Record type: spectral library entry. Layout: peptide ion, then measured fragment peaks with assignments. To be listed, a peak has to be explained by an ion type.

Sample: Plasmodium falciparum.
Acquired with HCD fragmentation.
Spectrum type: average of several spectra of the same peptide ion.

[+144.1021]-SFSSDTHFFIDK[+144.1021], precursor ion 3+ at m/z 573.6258
1. 110.071=10 <Imm-H>
2. 145.109=16 <intact tag>
3. 239.113=5 <int. TH>
4. 274.188=4 <y_1-17>
5. 291.215=100 <y_1>
6. 386.182=3 <int. THF>
7. 406.241=22 <y_2>
8. 444.702=3 <b_7-18^2>
9. 448.231=5 <b_3-18>
10. 453.707=13 <b_7^2>
11. 466.240=2 <b_3>
12. 475.766=4 <y_6^2>
13. 519.327=28 <y_3>
14. 526.286=6 <y_7^2>
15. 527.242=5 <b_8^2>
16. 535.263=4 <b_4-18>
17. 553.272=3 <b_4>
18. 650.290=5 <b_5-18>
19. 666.395=55 <y_4>
20. 668.301=52 <b_5>
21. 751.338=22 <b_6-18>
22. 769.348=20 <b_6>
23. 813.463=27 <y_5>
Probability correct: 0.99